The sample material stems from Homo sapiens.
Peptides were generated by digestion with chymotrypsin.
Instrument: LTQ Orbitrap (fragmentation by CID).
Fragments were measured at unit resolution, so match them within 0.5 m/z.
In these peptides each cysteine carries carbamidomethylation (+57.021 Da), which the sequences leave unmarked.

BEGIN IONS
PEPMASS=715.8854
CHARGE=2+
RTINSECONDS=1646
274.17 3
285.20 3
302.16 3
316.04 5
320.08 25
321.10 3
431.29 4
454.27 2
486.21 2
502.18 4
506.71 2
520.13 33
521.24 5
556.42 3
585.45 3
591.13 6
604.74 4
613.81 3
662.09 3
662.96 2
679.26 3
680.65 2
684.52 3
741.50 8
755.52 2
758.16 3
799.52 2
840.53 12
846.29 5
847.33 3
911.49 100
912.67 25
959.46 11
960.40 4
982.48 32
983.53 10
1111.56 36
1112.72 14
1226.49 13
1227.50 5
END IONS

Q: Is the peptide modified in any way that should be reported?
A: No, nothing to report.

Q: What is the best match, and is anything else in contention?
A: AVTSILRVAAEDW, 0.99

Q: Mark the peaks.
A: 320.08 y2; 454.27 b5-18; 502.18 y4-18; 520.13 y4; 521.24 y4 M+1; 591.13 y5; 613.81 b12(2+); 741.50 b7; 840.53 b8; 846.29 y7; 847.33 y7 M+1; 911.49 b9; 912.67 b9 M+1; 959.46 y8; 960.40 y8 M+1; 982.48 b10; 983.53 b10 M+1; 1111.56 b11; 1112.72 b11 M+1; 1226.49 b12; 1227.50 b12 M+1

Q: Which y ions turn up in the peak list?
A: y2, y4, y5, y7 and y8.